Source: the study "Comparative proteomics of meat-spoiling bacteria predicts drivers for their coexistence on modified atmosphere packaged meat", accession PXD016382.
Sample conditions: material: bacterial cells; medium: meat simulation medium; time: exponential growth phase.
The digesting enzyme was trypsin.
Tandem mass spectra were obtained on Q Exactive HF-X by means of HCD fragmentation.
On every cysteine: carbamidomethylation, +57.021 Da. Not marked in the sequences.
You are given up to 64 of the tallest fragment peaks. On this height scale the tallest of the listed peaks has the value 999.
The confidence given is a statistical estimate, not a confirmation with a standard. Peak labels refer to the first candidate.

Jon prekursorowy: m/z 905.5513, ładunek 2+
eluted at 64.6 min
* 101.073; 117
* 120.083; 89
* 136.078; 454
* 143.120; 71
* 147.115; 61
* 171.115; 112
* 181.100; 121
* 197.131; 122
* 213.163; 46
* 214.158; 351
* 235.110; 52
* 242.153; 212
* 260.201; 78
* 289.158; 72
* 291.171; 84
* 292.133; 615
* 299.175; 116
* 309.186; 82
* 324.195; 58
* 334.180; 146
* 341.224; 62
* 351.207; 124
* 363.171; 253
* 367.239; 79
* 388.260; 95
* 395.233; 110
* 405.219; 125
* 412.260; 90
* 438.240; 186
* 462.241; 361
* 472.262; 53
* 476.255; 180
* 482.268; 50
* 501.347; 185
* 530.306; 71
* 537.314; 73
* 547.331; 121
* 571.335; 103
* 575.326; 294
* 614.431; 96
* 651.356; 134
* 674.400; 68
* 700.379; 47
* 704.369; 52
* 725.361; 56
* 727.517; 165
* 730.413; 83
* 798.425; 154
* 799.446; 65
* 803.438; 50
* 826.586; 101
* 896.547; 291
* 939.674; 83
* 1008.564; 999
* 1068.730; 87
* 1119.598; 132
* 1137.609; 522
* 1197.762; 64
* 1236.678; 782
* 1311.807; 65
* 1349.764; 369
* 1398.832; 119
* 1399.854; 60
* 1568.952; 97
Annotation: 147.115 (y1 +K), 260.201 (y2 +L), 388.260 (y3 +Q), 501.347 (y4 +I), 614.431 (y5 +I), 727.517 (y6 +L), 826.586 (y7 +V), 939.674 (y8 +L), 1197.762 (y10 +EE), 1311.807 (y11 +N), 1398.832 (y12 +S), 1568.952 (y14 +GL), 242.153 (b2 +QI), 299.175 (b3 +G), 412.260 (b4 +L), 395.233 (b4-NH3), 482.268 (b5-NH3), 725.361 (b7-NH3), 101.073 (a1), 214.158 (a2), 896.547 (precursor-H2O²⁺)
Peptide call: QIGLSNEELVLIIQLK [very high, 99%]
Modified residues: none | Calculated mass: 1809.0612 Da | Precursor error: +14.9 ppm | Share of listed intensity explained: 25% | Cleavages seen: 13 of 15 | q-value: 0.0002 | From protein: DnaD domain-containing protein (RAK27_17670, A0AAW9JXY4) | Protein positions: 27-42 | Measured neutral mass: 1809.088 Da